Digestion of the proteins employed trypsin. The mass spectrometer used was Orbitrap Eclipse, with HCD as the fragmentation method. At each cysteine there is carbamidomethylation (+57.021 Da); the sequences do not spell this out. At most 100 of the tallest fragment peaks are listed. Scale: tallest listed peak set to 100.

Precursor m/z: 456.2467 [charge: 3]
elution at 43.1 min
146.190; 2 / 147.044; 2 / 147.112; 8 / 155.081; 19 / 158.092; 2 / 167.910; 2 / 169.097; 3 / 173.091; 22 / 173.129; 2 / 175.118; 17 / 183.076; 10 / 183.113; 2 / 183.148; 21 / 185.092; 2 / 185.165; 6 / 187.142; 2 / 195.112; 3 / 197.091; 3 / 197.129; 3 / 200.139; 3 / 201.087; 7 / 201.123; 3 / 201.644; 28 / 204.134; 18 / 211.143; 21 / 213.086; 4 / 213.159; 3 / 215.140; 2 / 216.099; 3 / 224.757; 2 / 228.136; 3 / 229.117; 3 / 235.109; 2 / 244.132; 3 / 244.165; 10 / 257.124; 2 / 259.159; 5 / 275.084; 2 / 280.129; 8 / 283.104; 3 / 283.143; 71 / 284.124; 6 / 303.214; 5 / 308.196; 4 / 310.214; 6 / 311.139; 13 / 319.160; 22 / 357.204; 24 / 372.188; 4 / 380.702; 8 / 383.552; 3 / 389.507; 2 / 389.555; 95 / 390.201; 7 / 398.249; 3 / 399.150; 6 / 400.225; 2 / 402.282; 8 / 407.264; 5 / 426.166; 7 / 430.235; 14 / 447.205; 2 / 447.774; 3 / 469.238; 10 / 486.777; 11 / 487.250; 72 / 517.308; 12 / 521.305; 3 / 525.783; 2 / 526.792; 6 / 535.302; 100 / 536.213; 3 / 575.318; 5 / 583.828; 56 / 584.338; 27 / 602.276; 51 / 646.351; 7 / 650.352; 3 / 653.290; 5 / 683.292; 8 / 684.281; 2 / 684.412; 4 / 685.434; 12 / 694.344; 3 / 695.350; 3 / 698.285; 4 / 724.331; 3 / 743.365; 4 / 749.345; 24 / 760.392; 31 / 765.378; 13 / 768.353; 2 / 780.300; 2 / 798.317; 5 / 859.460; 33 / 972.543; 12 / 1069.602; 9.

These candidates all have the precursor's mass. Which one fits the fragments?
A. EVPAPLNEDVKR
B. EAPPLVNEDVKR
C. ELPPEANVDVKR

Choice B (EAPPLVNEDVKR). For the b and y ions, the match counts are 10 for A, 17 for B and 6 for C.

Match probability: 99%
Peak annotations: y1-NH3 at 158.092, a2 at 173.091, y1 at 175.118, b2-H2O at 183.076, b2 at 201.087, y3^2+ at 201.644, y4^2+ at 259.159, b3-H2O at 280.129, y2 at 303.214, PPL internal at 308.196, PLV internal at 310.214, y9^3+ at 357.204, y6-NH3^2+ at 372.188, y6^2+ at 380.702, y10^3+ at 389.555, y3 at 402.282, PPLV internal at 407.264, y7^2+ at 430.235, y8^2+ at 486.777, y4 at 517.308, PPLVN internal at 521.305, y9-NH3^2+ at 526.792, y9^2+ at 535.302, y10-NH3^2+ at 575.318, y10^2+ at 583.828, y5 at 646.351, PPLVNE internal at 650.352, y6-NH3 at 743.365, y6 at 760.392, y7 at 859.460, y8 at 972.543, y9 at 1069.602